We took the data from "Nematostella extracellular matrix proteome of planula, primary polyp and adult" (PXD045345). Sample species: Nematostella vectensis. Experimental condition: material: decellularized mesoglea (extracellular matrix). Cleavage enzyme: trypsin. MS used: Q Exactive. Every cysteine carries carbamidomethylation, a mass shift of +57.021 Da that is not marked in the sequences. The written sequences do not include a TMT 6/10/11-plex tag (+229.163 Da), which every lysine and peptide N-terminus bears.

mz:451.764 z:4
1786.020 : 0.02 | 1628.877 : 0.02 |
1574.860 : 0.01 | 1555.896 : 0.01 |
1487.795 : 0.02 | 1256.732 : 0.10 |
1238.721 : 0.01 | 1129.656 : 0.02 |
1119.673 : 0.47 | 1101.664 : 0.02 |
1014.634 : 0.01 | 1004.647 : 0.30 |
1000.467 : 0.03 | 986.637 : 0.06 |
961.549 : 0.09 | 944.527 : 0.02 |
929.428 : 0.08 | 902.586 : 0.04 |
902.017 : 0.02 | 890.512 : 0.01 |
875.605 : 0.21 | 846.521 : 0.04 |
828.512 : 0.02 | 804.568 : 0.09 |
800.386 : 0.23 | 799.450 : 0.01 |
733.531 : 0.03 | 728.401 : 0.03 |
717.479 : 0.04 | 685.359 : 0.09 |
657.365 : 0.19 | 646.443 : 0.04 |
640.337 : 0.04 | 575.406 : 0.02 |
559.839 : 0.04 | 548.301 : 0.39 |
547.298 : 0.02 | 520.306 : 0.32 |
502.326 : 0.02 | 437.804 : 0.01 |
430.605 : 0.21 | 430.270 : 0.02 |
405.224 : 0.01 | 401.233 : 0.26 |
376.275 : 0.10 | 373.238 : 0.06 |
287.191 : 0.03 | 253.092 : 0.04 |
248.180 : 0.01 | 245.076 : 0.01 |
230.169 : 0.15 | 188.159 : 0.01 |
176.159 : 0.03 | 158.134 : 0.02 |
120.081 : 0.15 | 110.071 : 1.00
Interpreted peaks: 376.28 y1+ +K, 733.53 y2+ +K, 804.57 y3+ +A, 875.61 y4+ +A, 1004.65 y5+ +E, 1119.67 y6+ +D, 1256.73 y7+ +H, 287.19 b1+ +G, 401.23 b2+ +N, 548.30 b3+ +F, 685.36 b4+ +H, 800.39 b5+ +D, 929.43 b6+ +E, 1000.47 b7+ +A, 986.64 y5-H2O+, 1101.66 y6-H2O+, 1238.72 y7-H2O+, 373.24 a2+, 520.31 a3+, 657.37 a4+, 245.08 internal-DE, 253.09 internal-HD, 110.07 immonium H, 120.08 immonium F, 230.17 whole tag
Peptide: GNFHDEAAKK
Assignment confidence: almost certain, 99%
Formula: C72[13C]12H133N18[15N]3O22
Order not shown by the fragments: none